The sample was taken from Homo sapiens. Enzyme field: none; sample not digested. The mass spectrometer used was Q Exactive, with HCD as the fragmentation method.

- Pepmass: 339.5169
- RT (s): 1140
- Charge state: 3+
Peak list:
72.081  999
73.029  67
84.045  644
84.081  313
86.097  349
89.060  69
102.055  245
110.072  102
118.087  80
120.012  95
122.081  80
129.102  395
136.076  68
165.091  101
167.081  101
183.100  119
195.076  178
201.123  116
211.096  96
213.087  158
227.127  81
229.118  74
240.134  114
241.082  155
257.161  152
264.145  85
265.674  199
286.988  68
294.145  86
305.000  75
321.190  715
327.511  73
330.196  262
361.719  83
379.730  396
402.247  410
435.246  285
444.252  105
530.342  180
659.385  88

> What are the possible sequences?
  EEVEKGRAV: 99%

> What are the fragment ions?
y1 = 118.087; y4 = 402.247; y5 = 530.342; y5(2+) = 265.674; y6 = 659.385; y6(2+) = 330.196; y7(2+) = 379.730; y8(2+) = 444.252; y5-17(2+) = 257.161; y6-18(2+) = 321.190; y8-18(2+) = 435.246; b2-18 = 241.082; a1 = 102.055; internal EV-28 = 201.123; internal EV = 229.118; imm V = 72.081; imm E-18 = 84.045; imm K-17 = 84.081

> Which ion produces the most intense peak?
Ion imm V is the peak at m/z 72.081: the immonium ion of valine.

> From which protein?
Protein AATF (AATF, Q9NY61), residues 219 to 227.